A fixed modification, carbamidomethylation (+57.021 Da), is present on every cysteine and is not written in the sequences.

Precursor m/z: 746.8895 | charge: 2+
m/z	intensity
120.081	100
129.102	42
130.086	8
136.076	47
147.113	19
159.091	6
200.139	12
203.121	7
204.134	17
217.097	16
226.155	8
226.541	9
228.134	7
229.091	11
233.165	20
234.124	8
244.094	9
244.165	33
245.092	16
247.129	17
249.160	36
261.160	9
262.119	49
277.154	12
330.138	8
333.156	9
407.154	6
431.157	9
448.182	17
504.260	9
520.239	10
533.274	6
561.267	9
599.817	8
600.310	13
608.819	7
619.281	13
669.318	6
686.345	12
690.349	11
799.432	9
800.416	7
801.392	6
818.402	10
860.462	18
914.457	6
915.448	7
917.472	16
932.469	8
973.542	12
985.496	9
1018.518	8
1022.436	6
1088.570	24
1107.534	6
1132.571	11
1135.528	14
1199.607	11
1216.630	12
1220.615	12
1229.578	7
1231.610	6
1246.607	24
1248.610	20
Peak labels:
147.113	y1
204.134	y2
504.260	y4
619.281	y5
860.462	y7
973.542	y8
1088.570	y9
1216.630	y10
608.819	y10++
690.349	y11++
277.154	b2
520.239	b4
129.102	y1-H2O
130.086	y1-NH3
1199.607	y10-NH3
599.817	y10-H2O++
600.310	y10-NH3++
249.160	a2
407.154	internal-YQD
136.076	imm Y
159.091	imm W
Likeliest peptide: LYQDLIKDNWGK
Confidence in the match: 0.99
Calculated mass: 1491.7722 Da
Precursor error: -5.2 ppm
Share of listed intensity explained: 36%
Bonds covered: 9 of 11
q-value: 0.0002
Protein: Cellobiose phosphorylase (Ferpe_0816, H9UBN9)
Position in protein: 63-74
Stretches of unproven order: I6-K7, N9-W10

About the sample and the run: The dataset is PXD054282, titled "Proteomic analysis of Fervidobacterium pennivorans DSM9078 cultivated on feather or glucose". The sample was taken from Fervidobacterium pennivorans DSM 9078. The sample: strain: DSM 9078; genome: CP003260. Enzyme used for proteolysis: trypsin. MS/MS acquired on Orbitrap Exploris 480.